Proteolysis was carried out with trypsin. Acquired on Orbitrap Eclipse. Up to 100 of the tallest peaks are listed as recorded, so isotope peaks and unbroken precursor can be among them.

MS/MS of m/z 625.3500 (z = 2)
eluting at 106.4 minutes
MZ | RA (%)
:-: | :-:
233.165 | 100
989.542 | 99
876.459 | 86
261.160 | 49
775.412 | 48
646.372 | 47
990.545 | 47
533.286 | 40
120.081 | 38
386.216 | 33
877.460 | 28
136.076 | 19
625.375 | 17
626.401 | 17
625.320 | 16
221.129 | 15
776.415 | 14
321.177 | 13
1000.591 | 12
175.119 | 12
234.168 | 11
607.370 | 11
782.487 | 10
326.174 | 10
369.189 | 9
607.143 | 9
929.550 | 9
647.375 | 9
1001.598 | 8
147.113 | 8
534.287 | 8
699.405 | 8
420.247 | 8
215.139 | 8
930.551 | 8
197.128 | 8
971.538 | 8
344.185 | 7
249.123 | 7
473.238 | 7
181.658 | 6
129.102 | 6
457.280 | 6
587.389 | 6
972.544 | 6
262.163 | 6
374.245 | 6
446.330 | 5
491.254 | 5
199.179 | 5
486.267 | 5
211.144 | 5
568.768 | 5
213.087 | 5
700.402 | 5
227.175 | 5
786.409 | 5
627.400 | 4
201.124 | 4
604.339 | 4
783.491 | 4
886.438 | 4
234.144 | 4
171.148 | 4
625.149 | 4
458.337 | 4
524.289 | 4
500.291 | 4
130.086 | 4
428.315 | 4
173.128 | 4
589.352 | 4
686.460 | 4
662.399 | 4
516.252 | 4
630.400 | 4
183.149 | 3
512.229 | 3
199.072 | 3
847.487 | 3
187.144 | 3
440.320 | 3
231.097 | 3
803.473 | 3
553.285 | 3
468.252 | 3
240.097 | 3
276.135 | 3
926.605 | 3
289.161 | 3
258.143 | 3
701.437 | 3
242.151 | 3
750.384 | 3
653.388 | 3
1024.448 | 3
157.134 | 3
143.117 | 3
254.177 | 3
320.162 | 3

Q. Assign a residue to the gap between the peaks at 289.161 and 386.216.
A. Gap 97.055: proline (P), residue mass 97.053.

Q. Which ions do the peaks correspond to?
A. 175.119 is y(1) | 289.161 is y(3) | 386.216 is y(4) | 533.286 is y(5) | 646.372 is y(6) | 775.412 is y(7) | 876.459 is y(8) | 989.542 is y(9) | 261.160 is b(2) | 374.245 is b(3) | 604.339 is b(5) | 369.189 is y(4)-NH3 | 516.252 is y(5)-NH3 | 971.538 is y(9)-H2O | 486.267 is y(9)-H2O²⁺ | 457.280 is b(4)-H2O | 699.405 is b(6)-H2O | 233.165 is a(2) | 187.144 is internal LT-CO | 197.128 is internal LT-H2O | 199.179 is internal IL-CO | 213.087 is internal TE-H2O | 215.139 is internal LT | 227.175 is internal IL | 231.097 is internal TE | 326.174 is internal LTE-H2O | 344.185 is internal LTE | 491.254 is internal TEIF | 120.081 is imm(F) | 234.168 is a(2) 13C | 262.163 is b(2) 13C | 534.287 is y(5) 13C | 647.375 is y(6) 13C | 700.402 is b(6)-H2O 13C | 776.415 is y(7) 13C | 877.460 is y(8) 13C | 972.544 is y(9)-H2O 13C | 990.545 is y(9) 13C

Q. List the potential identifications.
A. FILTEIFPGGR (99%)